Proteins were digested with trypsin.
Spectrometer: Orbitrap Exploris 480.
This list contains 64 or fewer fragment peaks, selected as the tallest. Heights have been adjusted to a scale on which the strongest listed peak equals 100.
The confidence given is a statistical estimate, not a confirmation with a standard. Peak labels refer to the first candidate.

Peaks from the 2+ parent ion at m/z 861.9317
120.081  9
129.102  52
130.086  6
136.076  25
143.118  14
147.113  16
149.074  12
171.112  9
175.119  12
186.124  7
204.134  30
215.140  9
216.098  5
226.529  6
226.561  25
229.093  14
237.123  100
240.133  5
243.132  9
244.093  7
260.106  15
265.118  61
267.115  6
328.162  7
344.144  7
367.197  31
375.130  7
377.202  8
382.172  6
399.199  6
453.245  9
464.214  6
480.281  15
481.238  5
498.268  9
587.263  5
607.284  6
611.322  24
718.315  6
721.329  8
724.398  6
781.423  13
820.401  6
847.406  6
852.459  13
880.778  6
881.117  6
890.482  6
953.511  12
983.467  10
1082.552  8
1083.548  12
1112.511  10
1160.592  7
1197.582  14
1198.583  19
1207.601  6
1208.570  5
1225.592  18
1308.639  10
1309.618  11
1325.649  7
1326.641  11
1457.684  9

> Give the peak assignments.
* 136.08 = Imm-Y
* 143.12 = a2+
* 171.11 = b2+
* 377.20 = y3+
* 382.17 = b4-NH3+
* 399.20 = b4+
* 481.24 = b5-NH3+
* 498.27 = b5+
* 607.28 = y5+
* 721.33 = y6+
* 820.40 = y7+
* 983.47 = y8+
* 1112.51 = y9+
* 1208.57 = y10-NH3+
* 1225.59 = y10+

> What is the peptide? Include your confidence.
GINNVLEYVNTEKTE (near certain, 99%)

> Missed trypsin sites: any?
n = 1; after K13.

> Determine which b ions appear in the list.
b2, b4 and b5.